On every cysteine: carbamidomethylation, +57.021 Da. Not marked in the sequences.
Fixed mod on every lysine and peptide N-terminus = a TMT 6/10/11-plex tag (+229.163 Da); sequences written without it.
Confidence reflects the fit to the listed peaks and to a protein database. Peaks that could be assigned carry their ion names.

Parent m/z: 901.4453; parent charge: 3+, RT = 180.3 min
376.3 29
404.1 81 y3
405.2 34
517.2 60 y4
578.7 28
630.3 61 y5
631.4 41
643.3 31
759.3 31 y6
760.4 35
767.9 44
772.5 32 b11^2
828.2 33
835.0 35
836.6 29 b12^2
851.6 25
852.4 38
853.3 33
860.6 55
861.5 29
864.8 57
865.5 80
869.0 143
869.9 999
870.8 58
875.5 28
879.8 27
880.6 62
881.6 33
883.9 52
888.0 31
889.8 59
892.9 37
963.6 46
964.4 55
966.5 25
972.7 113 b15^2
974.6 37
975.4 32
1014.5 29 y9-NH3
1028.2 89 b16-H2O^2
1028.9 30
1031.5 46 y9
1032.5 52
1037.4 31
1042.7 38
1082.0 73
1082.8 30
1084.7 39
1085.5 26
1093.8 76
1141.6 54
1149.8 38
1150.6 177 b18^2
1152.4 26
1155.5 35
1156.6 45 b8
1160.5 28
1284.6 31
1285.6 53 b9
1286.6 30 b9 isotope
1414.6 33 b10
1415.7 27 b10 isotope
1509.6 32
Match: IAQ(deam)LEEELEEEQGNTELINDR
Probability correct: 50%
Also possible: IAQLEEELEEEQ(deam)GNTELINDR, 15%; IAQLEEELEEEQGN(deam)TELINDR, 5%; something else, 30%
Precursor neutral mass: 2701.314 Da

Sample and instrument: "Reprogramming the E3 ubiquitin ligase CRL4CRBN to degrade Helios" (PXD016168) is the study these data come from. The sample originates from Homo sapiens. The proteins had been digested by trypsin. Spectra were acquired by CID fragmentation; the instrument was Orbitrap Fusion Lumos. Low-resolution MS/MS; allow 0.5 m/z on fragment masses.